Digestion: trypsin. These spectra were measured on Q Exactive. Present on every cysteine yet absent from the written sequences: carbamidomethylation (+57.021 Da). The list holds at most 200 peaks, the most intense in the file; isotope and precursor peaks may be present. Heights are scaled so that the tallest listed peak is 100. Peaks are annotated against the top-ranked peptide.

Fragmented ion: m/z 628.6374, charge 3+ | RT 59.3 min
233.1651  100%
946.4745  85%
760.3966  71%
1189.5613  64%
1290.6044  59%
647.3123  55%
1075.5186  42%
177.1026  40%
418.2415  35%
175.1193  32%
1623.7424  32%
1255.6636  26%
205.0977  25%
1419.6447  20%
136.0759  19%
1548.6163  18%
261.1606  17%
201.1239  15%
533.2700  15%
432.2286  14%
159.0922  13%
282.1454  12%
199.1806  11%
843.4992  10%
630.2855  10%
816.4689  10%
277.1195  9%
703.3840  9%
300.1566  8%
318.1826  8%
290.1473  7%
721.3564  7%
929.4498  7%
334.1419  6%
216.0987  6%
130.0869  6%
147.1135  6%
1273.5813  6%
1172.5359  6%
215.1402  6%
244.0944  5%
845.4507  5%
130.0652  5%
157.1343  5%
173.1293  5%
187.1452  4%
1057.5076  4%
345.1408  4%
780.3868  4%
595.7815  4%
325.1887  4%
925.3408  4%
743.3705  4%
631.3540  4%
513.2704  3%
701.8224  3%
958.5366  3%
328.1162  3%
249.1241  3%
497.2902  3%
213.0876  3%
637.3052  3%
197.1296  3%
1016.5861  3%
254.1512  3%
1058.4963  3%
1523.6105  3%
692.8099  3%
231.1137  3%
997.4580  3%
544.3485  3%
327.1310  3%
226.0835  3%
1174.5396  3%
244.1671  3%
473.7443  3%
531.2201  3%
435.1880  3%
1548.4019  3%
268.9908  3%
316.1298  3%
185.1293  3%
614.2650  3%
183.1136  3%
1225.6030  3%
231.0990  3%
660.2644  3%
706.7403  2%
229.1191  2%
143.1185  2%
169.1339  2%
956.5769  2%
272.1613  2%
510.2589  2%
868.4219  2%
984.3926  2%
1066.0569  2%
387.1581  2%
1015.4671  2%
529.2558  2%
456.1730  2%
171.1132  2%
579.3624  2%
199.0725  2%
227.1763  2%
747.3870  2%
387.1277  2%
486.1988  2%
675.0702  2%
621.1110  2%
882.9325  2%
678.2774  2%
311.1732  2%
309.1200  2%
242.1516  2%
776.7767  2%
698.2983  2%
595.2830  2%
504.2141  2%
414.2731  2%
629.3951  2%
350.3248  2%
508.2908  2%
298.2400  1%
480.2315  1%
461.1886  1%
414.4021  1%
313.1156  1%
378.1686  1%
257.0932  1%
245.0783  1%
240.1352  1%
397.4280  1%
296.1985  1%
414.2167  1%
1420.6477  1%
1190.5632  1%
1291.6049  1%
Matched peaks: 175.1193 -> y(1) +R | 290.1473 -> y(2) +D | 418.2415 -> y(3) +K | 533.2700 -> y(4) +D | 647.3123 -> y(5) +N | 760.3966 -> y(6) +L | 946.4745 -> y(7) +W | 473.7443 -> y(7)²⁺ | 1075.5186 -> y(8) +E | 1189.5613 -> y(9) +N | 595.2830 -> y(9)²⁺ | 1290.6044 -> y(10) +T | 1419.6447 -> y(11) +E | 1623.7424 -> y(13) +GF | 261.1606 -> b(2) +FI | 318.1826 -> b(3) +G | 630.2855 -> y(5)-NH3 | 743.3705 -> y(6)-NH3 | 929.4498 -> y(7)-NH3 | 1057.5076 -> y(8)-H2O | 1058.4963 -> y(8)-NH3 | 529.2558 -> y(8)-H2O²⁺ | 1172.5359 -> y(9)-NH3 | 1273.5813 -> y(10)-NH3 | 701.8224 -> y(11)-NH3²⁺ | 233.1651 -> a(2) | 143.1185 -> int(IG-CO) | 171.1132 -> int(IG) | 177.1026 -> int(GF-CO) | 205.0977 -> int(GF) | 213.0876 -> int(ET-H2O) | 216.0987 -> int(TN) | 226.0835 -> int(NE-H2O) | 231.0990 -> int(ET) | 244.0944 -> int(NE) | 249.1241 -> int(FE-CO) | 277.1195 -> int(FE) | 316.1298 -> int(EW) | 327.1310 -> int(ETN-H2O) | 334.1419 -> int(GFE) | 345.1408 -> int(ETN) | 378.1686 -> int(FET) | 414.2167 -> int(WLN) | 435.1880 -> int(GFET) | 531.2201 -> int(TNEW) | 159.0922 -> imm. W | 1190.5632 -> y(9) iso1 | 1291.6049 -> y(10) iso1 | 1420.6477 -> y(11) iso1
Possible identities:
- FIGFETNEWLNDKDR, probability 99%
Modifications: none
Elemental formula: C85H122N22O27
Mass error: +2.9 ppm
Share of listed intensity explained: 70%
Backbone bonds with an ion: 13 of 14
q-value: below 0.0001
Order not fixed by the main ion series: F1-I2